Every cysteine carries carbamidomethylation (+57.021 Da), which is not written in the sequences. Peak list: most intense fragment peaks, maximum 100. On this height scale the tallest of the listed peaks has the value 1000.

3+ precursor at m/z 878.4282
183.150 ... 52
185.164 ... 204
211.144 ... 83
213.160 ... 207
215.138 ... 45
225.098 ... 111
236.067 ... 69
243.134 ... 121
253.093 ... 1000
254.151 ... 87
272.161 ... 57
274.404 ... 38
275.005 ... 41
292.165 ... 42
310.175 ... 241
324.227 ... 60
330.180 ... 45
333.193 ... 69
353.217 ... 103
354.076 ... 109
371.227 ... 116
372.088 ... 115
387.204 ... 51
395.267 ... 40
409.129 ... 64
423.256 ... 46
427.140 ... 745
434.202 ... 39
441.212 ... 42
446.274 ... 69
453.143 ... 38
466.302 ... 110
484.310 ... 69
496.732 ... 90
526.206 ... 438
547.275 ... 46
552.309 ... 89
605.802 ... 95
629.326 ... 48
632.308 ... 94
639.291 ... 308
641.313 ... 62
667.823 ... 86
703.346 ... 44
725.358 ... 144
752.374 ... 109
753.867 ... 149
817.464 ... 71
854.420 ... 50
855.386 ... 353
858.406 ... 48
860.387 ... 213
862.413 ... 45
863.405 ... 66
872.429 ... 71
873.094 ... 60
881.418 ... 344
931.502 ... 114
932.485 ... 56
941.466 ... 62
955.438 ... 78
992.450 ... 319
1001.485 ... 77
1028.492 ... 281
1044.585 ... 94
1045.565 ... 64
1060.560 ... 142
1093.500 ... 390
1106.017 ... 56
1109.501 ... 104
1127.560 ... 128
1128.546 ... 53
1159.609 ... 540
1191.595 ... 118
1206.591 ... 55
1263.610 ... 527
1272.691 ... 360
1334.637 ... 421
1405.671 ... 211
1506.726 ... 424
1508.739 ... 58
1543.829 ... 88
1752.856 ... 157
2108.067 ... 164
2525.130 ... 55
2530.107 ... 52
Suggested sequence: unidentified
Precursor neutral mass: 2632.263 Da

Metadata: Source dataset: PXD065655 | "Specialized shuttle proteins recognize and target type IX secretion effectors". Species sampled: Flavobacterium johnsoniae. Conditions of this sample: strain: CJ1827 (streptomycin-resistant derivative of ATCC 17061); material: cell lysate; medium: Casitone Yeast Extract (CYE); extract: anti-GFP co-immunoprecipitation after DSSO cross-linking. Cleavage enzyme: trypsin. Spectra from Q Exactive Plus. Multiply charged fragments may be listed at their singly charged m/z, since the data were charge-deconvoluted.